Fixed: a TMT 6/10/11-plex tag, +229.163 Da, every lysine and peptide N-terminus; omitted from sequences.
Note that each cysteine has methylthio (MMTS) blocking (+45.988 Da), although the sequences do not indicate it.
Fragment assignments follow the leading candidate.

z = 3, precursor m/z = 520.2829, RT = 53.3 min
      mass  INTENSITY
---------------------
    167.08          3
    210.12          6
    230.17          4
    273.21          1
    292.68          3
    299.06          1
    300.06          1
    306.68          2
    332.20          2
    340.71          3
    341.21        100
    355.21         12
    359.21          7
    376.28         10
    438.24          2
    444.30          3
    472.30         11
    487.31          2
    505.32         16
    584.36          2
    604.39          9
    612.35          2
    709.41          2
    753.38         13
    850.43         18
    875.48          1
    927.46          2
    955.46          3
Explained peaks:
376.28  y1
505.32  y2
604.39  y3
753.38  y4
850.43  y5
359.21  b1
472.30  b2
612.35  b4
709.41  b5
955.46  b7
487.31  y2-18
444.30  a2
584.36  a4
927.46  a7
230.17  whole tag
Interpretation: EIAS[-18.0106]PPCVEK, highly likely
Modifications: dehydration on S4; Matched intensity: 43%; Bond coverage: 8 of 9; Measured neutral mass: 1557.827 Da; Order taken from the database: A3-S4

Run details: Material from Mus musculus was analysed. Sample details: strain: C57BL/6J; material: quadriceps muscle; extract: TiO2 phosphopeptide enrichment (acetyl-lysine flow-through); sex: female; mixed groups: young, aged, aged + Corylin, pooled reference. Digestion of the proteins employed trypsin. These spectra were measured on Orbitrap Fusion Lumos.